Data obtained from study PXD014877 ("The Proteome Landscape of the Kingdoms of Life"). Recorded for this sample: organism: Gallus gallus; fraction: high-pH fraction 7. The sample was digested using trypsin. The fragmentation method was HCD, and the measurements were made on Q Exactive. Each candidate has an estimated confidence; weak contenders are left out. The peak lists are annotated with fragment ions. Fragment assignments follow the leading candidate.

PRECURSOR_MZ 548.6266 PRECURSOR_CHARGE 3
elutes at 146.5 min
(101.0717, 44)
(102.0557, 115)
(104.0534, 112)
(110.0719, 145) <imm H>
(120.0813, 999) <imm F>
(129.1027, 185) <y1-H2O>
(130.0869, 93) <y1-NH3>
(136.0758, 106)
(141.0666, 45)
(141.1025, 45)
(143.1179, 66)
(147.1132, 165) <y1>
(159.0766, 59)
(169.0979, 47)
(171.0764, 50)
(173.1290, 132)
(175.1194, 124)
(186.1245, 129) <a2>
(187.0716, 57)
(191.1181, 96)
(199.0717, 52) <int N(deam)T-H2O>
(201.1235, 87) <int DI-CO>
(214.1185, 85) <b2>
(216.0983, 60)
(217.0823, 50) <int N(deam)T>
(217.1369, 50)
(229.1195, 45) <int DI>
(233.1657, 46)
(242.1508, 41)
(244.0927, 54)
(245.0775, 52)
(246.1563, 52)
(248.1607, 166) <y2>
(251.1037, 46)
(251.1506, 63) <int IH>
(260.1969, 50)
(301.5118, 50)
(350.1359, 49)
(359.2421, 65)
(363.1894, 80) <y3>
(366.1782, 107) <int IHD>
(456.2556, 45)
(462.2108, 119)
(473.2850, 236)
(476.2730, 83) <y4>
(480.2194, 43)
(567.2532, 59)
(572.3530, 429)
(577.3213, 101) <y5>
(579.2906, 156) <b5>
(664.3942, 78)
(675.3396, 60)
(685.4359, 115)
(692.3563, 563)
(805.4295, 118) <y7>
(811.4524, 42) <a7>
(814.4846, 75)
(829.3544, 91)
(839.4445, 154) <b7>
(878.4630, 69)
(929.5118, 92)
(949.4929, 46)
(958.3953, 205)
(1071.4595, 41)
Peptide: NVIHDIFLN(deam)TLDTK
How sure: 0.99
Molecular formula: C74H118N18O24
Calculated mass: 1642.8566 Da
Precursor mass error: +0.8 ppm
Intensity explained: 43%
Order taken from the database: N1-V2, I3-D5, I6-F7, L8-N9